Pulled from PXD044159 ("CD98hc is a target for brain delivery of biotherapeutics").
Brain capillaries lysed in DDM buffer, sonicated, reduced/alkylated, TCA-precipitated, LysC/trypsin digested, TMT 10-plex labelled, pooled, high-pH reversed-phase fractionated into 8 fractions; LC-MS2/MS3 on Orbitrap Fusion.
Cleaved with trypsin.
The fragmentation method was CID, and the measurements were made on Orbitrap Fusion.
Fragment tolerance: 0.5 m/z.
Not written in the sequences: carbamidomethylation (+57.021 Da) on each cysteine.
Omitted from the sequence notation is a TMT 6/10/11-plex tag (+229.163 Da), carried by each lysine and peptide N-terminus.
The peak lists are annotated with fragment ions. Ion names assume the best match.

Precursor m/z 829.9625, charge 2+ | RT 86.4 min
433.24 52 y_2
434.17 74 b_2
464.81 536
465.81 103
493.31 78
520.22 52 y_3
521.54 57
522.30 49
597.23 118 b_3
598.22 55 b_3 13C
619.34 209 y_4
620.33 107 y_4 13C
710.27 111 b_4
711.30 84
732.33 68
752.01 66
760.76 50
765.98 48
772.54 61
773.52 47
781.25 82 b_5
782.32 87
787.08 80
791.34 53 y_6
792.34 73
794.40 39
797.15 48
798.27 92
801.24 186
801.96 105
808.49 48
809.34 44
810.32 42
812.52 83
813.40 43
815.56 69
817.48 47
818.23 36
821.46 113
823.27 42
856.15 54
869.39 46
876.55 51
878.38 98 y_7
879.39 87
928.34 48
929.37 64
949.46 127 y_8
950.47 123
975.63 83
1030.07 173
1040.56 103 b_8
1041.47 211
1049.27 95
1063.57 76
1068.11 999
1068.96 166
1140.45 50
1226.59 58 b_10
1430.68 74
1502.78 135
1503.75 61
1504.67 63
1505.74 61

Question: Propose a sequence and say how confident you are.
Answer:
1) GFYIASGDVSGK	confident

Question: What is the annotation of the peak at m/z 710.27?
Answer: That's b_4 at m/z 710.27, in other words the first 4 residues (GFYI), charge 1+.